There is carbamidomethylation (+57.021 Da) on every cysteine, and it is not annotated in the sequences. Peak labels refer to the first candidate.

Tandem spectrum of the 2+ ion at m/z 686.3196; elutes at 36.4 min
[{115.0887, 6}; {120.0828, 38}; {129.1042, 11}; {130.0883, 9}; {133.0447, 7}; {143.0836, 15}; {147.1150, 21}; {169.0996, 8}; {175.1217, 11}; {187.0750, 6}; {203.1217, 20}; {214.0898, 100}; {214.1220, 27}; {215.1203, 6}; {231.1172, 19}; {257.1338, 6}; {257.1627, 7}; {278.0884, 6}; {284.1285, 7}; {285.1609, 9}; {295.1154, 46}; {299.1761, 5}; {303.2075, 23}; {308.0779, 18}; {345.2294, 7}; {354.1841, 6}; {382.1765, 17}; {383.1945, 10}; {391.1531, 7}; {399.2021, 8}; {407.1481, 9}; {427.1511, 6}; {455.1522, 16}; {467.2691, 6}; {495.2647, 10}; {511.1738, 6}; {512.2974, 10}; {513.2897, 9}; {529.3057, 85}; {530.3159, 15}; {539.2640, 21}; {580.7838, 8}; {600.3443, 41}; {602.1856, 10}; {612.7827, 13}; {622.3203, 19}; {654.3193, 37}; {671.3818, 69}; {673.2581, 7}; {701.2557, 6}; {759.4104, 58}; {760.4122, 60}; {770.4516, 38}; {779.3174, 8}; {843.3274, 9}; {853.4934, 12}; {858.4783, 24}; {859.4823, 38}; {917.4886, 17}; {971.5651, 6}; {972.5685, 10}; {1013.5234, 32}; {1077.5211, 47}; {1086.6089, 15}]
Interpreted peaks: 147.1150: y1; 303.2075: y3; 529.3057: y5; 600.3443: y6; 671.3818: y7; 770.4516: y8; 917.4886: y9; 1077.5211: y10; 539.2640: y10^2; 612.7827: y11^2; 295.1154: b2; 455.1522: b3; 602.1856: b4; 701.2557: b5; 843.3274: b7; 129.1042: y1-H2O; 130.0883: y1-NH3; 853.4934: y9-CH4SO; 1013.5234: y10-CH4SO; 580.7838: y11-CH4SO^2; 231.1172: b2-CH4SO; 427.1511: a3; 673.2581: a5; 654.3193: parent-CH4SO^2; 284.1285: internal PEG; 407.1481: internal CM(+15.99)V; 120.0828: F immonium; 133.0447: C(cam) immonium
Proposed sequence: FM(+15.99)CM(+15.99)VAAPEGVK
Estimated probability: 99%
Alternative assignments: none found
Calculated mass: 1370.6033 Da
Error: +15.6 ppm
Matched intensity: 52%
Bond coverage: 9 of 11
Protein match: Uracil phosphoribosyltransferase (upp, A0A2X0SG18)
Location: 159-170
Protein's organism: Brochothrix thermosphacta
Residues whose order the peaks leave open: P8-E9, G10-V11

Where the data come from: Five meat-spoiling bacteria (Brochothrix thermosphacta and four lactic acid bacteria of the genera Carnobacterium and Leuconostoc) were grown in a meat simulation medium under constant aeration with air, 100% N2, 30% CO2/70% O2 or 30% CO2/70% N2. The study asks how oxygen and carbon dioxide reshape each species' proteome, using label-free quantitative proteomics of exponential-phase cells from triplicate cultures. The peptides result from digestion with trypsin. The fragmentation method was HCD, and the measurements were made on Q Exactive HF-X.